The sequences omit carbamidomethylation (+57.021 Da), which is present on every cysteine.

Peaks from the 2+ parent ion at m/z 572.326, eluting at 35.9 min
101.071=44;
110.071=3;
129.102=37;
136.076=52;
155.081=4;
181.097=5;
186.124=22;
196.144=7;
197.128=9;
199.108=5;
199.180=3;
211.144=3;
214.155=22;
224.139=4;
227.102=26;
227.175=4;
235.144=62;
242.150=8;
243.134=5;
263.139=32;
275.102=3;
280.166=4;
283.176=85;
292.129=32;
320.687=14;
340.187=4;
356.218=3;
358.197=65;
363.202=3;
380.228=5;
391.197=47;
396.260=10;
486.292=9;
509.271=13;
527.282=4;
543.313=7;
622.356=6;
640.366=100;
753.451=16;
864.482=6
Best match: VYQIPGKPEI
Reliability: confident, 99%
Elemental formula: C54H86N12O15
Intensity explained: 89%
Bonds covered: 6 of 9
Organism: Homo sapiens
Precursor neutral mass: 1142.637 Da
Order taken from the database: V1-Y2, P8-I10
Assignments:
Q immonium 101.071
Y immonium 136.076
internal-PG 155.081
internal-GK 186.124
internal-PE-CO 199.108
internal-IP 211.144
internal-QI-CO 214.155
internal-PE 227.102
a2+ 235.144
internal-QI 242.150
y2-H2O+ 243.134
b2+ 263.139
internal-PGK 283.176
internal-YQ 292.129
y6++ 320.687
y3-H2O+ 340.187
y3+ 358.197
a3+ 363.202
internal-PGKP 380.228
b3+ 391.197
internal-IPGK 396.260
y4+ 486.292
internal-PGKPE 509.271
y5+ 543.313
y6-H2O+ 622.356
y6+ 640.366
y7+ 753.451
y8-NH3+ 864.482

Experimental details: This sample is of Homo sapiens origin. Recorded for this sample: clinical group: histologically normal; time: adult; material: lung; extract: basic reversed-phase peptide fractionation; method: basic reversed-phase fractionation, LTQ Orbitrap Velos; fraction: 24. Spectra were acquired by HCD fragmentation.